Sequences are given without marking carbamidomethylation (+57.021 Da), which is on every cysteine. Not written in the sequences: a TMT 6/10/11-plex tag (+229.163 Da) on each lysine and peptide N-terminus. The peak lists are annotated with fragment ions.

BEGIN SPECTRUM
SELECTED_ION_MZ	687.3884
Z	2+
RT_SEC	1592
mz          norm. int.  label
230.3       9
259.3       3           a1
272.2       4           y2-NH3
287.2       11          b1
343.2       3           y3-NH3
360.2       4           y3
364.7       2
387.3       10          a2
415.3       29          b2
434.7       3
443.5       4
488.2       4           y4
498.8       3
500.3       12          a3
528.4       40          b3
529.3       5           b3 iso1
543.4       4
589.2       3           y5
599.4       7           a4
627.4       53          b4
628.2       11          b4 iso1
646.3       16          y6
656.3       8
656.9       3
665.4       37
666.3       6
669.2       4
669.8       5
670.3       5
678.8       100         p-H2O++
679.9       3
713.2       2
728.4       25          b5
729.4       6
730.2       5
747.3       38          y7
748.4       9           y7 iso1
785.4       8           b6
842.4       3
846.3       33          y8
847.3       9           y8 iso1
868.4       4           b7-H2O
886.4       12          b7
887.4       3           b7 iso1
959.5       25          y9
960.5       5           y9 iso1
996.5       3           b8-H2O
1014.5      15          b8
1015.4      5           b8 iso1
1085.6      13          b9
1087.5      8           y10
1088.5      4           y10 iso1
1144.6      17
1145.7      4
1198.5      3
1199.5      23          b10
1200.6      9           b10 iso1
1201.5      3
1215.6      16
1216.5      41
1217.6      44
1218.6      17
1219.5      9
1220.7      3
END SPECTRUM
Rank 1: GQLVTGTQANR
Probability correct: 99%
Calculated monoisotopic mass: 1372.7626 Da; Intensity explained: 68%; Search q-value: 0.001

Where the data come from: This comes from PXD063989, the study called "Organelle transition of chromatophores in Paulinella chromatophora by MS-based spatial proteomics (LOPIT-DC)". The analysed material came from Paulinella chromatophora. Bead-beating lysis, differential centrifugation into 10 fractions plus lysate; protein aggregation capture with trypsin digestion; TMT 11-plex labelling and pooling; 8 peptide fractions by BioSPE PepFrac tips; Orbitrap Fusion Lumos. The sample: material: cells; channels: 10 differential centrifugation fractions plus whole cell lysate. The digestion used trypsin. Acquisition details: instrument Orbitrap Fusion Lumos, fragmentation CID. MS2 resolution: low (0.5 m/z tolerance).